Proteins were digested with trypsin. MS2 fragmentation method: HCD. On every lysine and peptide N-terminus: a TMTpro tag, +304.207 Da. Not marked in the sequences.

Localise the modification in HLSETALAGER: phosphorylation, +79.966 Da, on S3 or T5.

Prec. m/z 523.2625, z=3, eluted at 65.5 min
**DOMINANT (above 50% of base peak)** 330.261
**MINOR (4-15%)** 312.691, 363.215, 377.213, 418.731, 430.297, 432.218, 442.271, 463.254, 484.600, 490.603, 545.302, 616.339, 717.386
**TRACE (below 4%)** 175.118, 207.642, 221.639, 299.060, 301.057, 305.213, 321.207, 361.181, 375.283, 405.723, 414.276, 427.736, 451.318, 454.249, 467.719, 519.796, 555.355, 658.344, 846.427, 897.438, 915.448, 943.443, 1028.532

Localization to S3 is in line with y7 at 717.386 and y8 at 846.427; localization to T5 is not. S3 carries the modification: HLS[Phospho]ETALAGER.

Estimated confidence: very high
Identified fragments: 175.118 y1; 221.639 b1(2+); 305.213 cleaved tag; 312.691 b3-H3PO4(2+); 361.181 y3; 377.213 b4-H3PO4(2+); 414.276 a1; 427.736 b5-H3PO4(2+); 432.218 y4; 442.271 b1; 463.254 b6-H3PO4(2+); 467.719 b5-H2O(2+); 490.603 precursor-H3PO4(3+); 519.796 b7-H3PO4(2+); 545.302 y5; 555.355 b2; 616.339 y6; 717.386 y7; 846.427 y8; 915.448 y9-H3PO4; 1028.532 y10-H3PO4